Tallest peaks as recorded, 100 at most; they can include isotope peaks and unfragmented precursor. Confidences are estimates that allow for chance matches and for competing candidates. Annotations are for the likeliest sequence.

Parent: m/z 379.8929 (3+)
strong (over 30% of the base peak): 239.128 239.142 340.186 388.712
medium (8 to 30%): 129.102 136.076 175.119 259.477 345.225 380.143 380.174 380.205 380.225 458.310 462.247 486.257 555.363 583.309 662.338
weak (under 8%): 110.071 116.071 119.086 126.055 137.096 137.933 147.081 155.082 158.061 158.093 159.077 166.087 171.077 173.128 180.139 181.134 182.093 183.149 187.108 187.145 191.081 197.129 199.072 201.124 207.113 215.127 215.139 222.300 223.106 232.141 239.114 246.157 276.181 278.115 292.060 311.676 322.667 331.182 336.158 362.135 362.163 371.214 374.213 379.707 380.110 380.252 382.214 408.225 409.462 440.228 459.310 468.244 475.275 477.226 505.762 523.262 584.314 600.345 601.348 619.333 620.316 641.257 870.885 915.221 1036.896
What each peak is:
* 388.71 = b_7-17^2+
* 340.19 = b_3-17
* 345.23 = y_3
* 555.36 = y_5
* 175.12 = y_1
* 583.31 = b_5
* 486.26 = b_4
* 458.31 = y_4
* 468.24 = b_4-18
* 246.16 = y_2
* 584.31 = b_5 isotope
* 158.09 = y_1-17
* 459.31 = y_4 isotope
Candidate: KDLEPPIVAR (prob. 99%)
Modified residues: none | Chemical formula: C51H88N14O15 | Mass error: +1.3 ppm | Intensity explained: 33% | Source protein: Discoidin domain-containing receptor 2 (DDR2, Q16832) | Location: 153-162 | Neutral mass: 1136.657 Da | Order not shown by the fragments: K1-E4

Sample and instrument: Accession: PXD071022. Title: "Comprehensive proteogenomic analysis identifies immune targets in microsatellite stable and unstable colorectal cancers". Sample species: Homo sapiens. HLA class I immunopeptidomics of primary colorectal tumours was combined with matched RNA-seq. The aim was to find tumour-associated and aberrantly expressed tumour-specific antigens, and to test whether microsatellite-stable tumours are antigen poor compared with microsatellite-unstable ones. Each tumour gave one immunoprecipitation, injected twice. Protease treatment was omitted before the peptides were measured. The peptides were measured on Orbitrap Ascend.